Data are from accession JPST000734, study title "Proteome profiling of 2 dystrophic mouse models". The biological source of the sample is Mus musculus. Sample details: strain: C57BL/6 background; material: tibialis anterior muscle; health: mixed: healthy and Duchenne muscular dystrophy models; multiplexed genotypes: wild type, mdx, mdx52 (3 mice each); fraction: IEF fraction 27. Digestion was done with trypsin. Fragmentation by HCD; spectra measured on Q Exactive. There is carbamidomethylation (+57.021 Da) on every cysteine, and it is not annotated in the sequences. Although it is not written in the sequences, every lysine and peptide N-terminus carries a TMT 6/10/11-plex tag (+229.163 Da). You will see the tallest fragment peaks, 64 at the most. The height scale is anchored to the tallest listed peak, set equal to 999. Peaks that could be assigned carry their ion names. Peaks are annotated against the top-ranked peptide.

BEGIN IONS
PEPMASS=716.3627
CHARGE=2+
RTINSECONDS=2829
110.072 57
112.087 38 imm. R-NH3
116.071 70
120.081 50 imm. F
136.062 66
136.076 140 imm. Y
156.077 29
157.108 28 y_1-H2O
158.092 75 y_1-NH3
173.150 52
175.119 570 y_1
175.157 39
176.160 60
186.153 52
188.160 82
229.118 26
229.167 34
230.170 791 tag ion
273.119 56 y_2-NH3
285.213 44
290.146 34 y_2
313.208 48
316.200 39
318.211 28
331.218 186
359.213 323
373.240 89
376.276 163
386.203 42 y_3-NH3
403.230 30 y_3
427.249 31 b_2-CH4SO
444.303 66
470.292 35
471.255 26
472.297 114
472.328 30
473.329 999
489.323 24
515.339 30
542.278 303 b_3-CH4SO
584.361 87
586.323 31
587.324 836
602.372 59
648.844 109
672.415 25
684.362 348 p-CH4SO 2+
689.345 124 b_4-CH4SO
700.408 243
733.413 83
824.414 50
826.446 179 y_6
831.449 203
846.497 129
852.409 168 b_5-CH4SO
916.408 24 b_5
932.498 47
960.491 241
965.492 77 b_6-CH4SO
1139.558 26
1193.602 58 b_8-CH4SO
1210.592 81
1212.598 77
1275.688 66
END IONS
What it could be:
- M[+15.9949]NDFYILDR - 90%
Modified residues: oxidation on M1
Source protein: Anoctamin-6 (Ano6, Q6P9J9)
Order not shown by the fragments: M1-D3, F4-Y5
Probably co-isolated: ELDIMEPK (2+), giving y_1 376.276, b_2 472.297, y_2 473.329, b_3 587.324, y_3 602.372, b_4 700.408, y_4 733.413, b_5 831.449, y_5 846.497, b_6 960.491